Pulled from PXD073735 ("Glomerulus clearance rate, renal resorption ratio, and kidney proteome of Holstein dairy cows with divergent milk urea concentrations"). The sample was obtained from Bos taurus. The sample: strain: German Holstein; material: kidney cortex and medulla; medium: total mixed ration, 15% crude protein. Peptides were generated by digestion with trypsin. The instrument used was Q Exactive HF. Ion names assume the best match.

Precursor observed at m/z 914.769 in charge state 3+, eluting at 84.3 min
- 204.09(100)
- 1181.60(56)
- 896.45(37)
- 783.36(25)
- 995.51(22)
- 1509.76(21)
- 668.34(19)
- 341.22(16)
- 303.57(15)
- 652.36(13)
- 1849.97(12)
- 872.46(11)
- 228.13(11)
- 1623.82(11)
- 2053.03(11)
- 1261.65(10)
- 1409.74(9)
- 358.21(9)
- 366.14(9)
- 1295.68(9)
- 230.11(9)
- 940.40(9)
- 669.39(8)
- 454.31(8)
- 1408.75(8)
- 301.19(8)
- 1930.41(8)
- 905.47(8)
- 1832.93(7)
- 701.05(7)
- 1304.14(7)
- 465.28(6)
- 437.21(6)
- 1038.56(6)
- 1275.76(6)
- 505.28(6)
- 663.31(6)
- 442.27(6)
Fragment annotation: 301.19 [y3+], 358.21 [y4+], 505.28 [y5+], 668.34 [y6+], 783.36 [y7+], 896.45 [y8+], 995.51 [y9+], 1181.60 [y10+], 1509.76 [y13+], 228.13 [b2+], 341.22 [b3+], 442.27 [b4+], 669.39 [b6+], 652.36 [b6-NH3+], 204.09 [HexNAc oxonium], 366.14 [HexHexNAc oxonium], 1849.97 [Y0+], 2053.03 [Y1+]
Putative peptide: LN(HexNAc2Hex3)ITNIWVLDYFGGPK (90%)
PTMs: an N-glycan of composition HexNAc2Hex3 on N2 | Elemental formula: C123H188N22O48 | Intensity explained: 70% | Bond coverage: 11 of 15 | Protein match: Cellular repressor of E1A stimulateds 1 (CREG1, F1MX50) | Residues: 193-208 | Taxon: Bos taurus | Precursor neutral mass: 2741.285 Da